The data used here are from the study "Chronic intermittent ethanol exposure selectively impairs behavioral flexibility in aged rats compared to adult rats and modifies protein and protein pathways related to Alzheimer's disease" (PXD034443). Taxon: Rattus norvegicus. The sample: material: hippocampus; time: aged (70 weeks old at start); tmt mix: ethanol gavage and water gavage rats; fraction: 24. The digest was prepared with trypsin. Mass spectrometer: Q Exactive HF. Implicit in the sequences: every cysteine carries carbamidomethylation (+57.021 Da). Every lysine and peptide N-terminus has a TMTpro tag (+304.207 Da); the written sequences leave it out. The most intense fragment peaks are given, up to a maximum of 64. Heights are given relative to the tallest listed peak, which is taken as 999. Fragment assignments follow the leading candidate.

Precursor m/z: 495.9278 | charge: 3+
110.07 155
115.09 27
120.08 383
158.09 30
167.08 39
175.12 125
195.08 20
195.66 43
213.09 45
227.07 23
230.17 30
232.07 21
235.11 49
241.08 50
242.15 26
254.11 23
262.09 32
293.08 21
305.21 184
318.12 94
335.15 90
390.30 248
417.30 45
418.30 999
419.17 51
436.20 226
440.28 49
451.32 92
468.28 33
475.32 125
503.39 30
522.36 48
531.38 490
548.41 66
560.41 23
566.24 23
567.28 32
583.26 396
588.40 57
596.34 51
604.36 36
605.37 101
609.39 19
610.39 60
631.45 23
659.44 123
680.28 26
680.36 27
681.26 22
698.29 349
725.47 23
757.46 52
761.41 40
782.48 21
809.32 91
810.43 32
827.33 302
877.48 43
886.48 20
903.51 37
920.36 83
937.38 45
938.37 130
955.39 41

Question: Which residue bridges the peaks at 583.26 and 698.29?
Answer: They sit 115.03 apart, and that matches aspartate (D) (residue mass 115.03).

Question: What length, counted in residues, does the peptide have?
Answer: It contains 9 residues.

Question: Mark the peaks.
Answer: 418.30: b1; 531.38: b2; 583.26: y4; 120.08: imm F; 698.29: y5; 827.33: y6; 390.30: a1; 436.20: y3; 305.21: whole tag; 938.37: y7-NH3; 175.12: y1; 659.44: b3; 318.12: y2-NH3; 809.32: y6-H2O; 335.15: y2; 419.17: y3-NH3; 937.38: y7-H2O; 955.39: y7; 903.51: b5; 262.09: internal-TC; 503.39: a2; 158.09: y1-NH3; 680.28: y5-H2O; 242.15: internal-LQ; 631.45: a3; 566.24: y4-NH3; 681.26: y5-NH3; 886.48: b5-NH3

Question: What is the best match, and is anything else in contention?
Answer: ILQEDFTCR 99%